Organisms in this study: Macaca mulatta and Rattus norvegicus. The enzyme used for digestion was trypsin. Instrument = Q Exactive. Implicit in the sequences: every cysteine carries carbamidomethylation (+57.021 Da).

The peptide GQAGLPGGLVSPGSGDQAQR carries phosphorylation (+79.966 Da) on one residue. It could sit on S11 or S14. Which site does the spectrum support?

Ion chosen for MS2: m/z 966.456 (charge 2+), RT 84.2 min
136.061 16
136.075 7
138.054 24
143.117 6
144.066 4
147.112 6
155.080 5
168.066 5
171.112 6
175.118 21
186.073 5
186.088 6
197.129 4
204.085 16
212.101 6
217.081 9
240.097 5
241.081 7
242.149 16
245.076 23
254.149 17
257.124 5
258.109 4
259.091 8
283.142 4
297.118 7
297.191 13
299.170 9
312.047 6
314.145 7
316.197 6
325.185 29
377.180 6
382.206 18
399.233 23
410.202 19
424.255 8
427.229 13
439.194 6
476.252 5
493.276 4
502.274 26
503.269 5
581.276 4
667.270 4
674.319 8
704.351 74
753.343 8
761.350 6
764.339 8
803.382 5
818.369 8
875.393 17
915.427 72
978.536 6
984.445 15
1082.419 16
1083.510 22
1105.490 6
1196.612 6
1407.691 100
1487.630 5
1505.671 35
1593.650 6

Assigned site S11: GQAGLPGGLVS(+79.97)PGSGDQAQR. There is a fit between y7 at 761.350, y8 at 818.369 and y9 at 915.427 and S11, and none between y7 at 761.350, y8 at 818.369 and y9 at 915.427 and S14.

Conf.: confident, 99%
Fragment annotation:
143.117 → GL-28 internal
155.080 → PG internal
171.112 → GL internal
175.118 → y1
186.088 → b2
212.101 → PGG internal
240.097 → b3-17
242.149 → AGL internal
257.124 → b3
297.118 → b4-17
314.145 → b4
325.185 → GLPG internal
399.233 → a5
410.202 → b5-17
424.255 → PGGLV internal
427.229 → b5
502.274 → y4
674.319 → y6
704.351 → y15-98^2
753.343 → y15^2
761.350 → y7
818.369 → y8
915.427 → y9
984.445 → y10-98
1082.419 → y10
1083.510 → y11-98
1196.612 → y12-98
1407.691 → y15-98
1505.671 → y15